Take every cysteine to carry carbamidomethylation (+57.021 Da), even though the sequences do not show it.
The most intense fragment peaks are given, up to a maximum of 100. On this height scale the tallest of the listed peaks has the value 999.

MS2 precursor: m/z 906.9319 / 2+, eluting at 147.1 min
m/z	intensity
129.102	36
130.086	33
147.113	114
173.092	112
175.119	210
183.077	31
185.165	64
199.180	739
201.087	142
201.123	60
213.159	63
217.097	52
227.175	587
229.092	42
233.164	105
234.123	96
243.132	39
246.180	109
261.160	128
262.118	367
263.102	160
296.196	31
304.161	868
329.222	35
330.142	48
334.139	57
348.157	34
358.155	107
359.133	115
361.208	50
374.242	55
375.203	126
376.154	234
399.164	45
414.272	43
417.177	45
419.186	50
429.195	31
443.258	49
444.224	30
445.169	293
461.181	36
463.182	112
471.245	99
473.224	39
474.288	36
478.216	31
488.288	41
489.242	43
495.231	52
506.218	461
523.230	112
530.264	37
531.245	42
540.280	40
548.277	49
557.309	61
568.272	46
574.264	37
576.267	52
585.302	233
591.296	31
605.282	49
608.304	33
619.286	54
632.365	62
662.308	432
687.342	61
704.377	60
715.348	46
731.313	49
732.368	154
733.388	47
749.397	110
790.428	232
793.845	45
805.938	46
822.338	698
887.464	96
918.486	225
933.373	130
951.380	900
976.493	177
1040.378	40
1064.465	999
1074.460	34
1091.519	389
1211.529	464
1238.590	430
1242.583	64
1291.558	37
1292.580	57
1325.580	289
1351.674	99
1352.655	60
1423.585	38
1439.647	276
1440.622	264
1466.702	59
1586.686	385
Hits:
* LIFNNFLECGVSDER, probability 0.99
Modifications: only the fixed ones | Calculated mass: 1811.8512 Da | Explained intensity: 60%
Explained peaks: 175.119 [y1]; 199.180 [a2]; 227.175 [b2]; 229.092 [int(NN)]; 233.164 [int(IF-CO)]; 234.123 [int(FN-CO)]; 243.132 [int(LE)]; 261.160 [int(IF)]; 262.118 [int(FN)]; 304.161 [y2]; 374.242 [b3]; 375.203 [int(IFN)]; 419.186 [y3]; 488.288 [b4]; 489.242 [int(IFNN)]; 506.218 [y4]; 523.230 [int(FNNF)]; 585.302 [b5-NH3]; 605.282 [y5]; 662.308 [y6]; 732.368 [b6-NH3]; 749.397 [b6]; 793.845 [y13(2+)]; 822.338 [y7]; 933.373 [y8-H2O]; 951.380 [y8]; 1064.465 [y9]; 1211.529 [y10]; 1325.580 [y11]; 1586.686 [y13]

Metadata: Species of origin: Homo sapiens. The sample: strain: K562; treatment: none (nuclear proteome); extract: nuclear extract, FASP digest; method: label-free, SAX fractionation; fraction: SAX pH 3. Precursor fragmentation: HCD.